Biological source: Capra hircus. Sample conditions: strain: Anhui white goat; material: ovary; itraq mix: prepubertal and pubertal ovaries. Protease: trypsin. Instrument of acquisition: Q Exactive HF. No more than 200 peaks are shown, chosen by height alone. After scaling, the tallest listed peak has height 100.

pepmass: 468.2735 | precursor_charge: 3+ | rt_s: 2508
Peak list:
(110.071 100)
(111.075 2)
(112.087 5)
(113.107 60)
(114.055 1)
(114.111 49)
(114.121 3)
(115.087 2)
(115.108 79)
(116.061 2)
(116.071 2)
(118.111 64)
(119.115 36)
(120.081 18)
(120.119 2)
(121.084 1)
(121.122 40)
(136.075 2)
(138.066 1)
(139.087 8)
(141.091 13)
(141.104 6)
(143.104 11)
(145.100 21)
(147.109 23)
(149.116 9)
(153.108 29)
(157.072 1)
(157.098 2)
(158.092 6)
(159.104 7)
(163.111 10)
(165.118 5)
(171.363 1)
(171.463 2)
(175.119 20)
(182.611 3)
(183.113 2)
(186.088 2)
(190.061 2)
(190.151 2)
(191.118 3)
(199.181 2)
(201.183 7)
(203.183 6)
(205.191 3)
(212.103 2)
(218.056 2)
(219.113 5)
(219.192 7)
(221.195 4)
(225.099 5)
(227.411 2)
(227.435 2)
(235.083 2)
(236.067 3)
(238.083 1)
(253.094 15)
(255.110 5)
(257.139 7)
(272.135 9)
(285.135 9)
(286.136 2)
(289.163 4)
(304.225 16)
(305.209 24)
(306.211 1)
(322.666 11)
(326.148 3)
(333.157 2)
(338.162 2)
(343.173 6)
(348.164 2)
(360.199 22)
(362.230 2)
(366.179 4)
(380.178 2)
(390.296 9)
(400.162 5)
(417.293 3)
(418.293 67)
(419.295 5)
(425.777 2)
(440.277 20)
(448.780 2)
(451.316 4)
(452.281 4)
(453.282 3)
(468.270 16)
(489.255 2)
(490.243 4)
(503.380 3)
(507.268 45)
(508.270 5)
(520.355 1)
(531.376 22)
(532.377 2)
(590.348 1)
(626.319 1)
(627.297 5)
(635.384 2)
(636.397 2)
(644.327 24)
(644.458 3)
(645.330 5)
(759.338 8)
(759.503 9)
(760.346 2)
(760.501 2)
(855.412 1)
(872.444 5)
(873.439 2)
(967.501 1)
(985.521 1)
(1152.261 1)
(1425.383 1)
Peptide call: [+304.2054]-ILLDHFANR
Confidence: moderate
Could also be: [+304.2054]-LLLDHFANR [very low]
The sequence fits with Ile and with Leu.
Precursor neutral mass: 1401.799 Da
What each peak is under the best match: immonium H at 110.071 | tag reporter at 115.108 | b1 at 418.293 | tag reporter at 118.111 | tag reporter at 113.107 | tag reporter at 114.111 | y4 at 507.268 | tag reporter at 121.122 | tag reporter at 119.115 | y5 at 644.327 | b2 at 531.376 | y3 at 360.199 | y1 at 175.119 | internal DH at 253.094 | y5++ at 322.666 | a1 at 390.296 | y2-NH3 at 272.135 | internal HF at 285.135 | internal HF-CO at 257.139 | y3-NH3 at 343.173 | y1-NH3 at 158.092 | y4 M+1 at 508.270 | internal DH-CO at 225.099 | y5 M+1 at 645.330 | internal DHF at 400.162 | immonium R-NH3 at 112.087 | b1 M+1 at 419.295 | y7 at 872.444 | internal FA at 219.113 | y5-NH3 at 627.297 | y4-NH3 at 490.243 | y2 at 289.163 | internal LDH at 366.179 | internal FA-CO at 191.118 | b3 at 644.458 | a2 at 503.380 | tag reporter at 114.121 | b5++ at 448.780 | internal AN at 186.088 | immonium H M+1 at 111.075 | b2 M+1 at 532.377 | y6++ at 380.178 | tag reporter at 120.119 | internal FAN at 333.157 | internal HF M+1 at 286.136 | y4-H2O at 489.255 | y8-H2O at 967.501 | y7-NH3 at 855.412 | y8 at 985.521